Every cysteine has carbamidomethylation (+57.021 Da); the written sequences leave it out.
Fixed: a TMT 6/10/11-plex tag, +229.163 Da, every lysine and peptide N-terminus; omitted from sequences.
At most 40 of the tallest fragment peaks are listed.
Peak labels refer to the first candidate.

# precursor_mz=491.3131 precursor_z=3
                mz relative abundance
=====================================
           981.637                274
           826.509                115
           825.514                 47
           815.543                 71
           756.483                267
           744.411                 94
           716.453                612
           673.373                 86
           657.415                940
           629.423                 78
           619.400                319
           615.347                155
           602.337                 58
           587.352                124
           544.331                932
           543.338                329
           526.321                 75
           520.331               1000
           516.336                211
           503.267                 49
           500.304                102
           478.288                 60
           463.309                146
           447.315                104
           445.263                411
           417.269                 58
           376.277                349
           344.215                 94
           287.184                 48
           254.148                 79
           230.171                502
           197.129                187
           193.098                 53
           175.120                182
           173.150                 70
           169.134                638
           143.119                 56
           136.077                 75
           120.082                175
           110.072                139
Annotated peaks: 169.134 is internal VP-CO | 197.129 is internal VP | 230.171 is intact tag | 344.215 is b1 | 376.277 is y1 | 417.269 is a2 | 445.263 is b2 | 463.309 is y2 | 516.336 is a3 | 520.331 is y3 | 526.321 is b3-H2O | 544.331 is b3 | 619.400 is y4 | 629.423 is a4 | 657.415 is b4 | 716.453 is y5 | 756.483 is b5
Best hit: NTVIVPVGSK
Confidence: confident
Mods: only the fixed ones | Formula: C61[13C]8H120N14[15N]2O18 | Monoisotopic mass: 1470.9176 Da | Error: -0.1 ppm | Matched intensity: 73% | Protein: NAD-glutamate dehydrogenase (gudB, Q0KBX7) | Neutral mass: 1470.917 Da | Residues whose order the peaks leave open: none

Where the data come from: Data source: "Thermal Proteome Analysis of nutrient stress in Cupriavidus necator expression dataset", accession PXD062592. This sample is of Cupriavidus necator H16 origin. Sample details: strain: H16; material: cells. Protease: trypsin. Instrument for these spectra: Q Exactive. Fragment peaks have been charge-reduced to 1+ wherever their charge could be determined.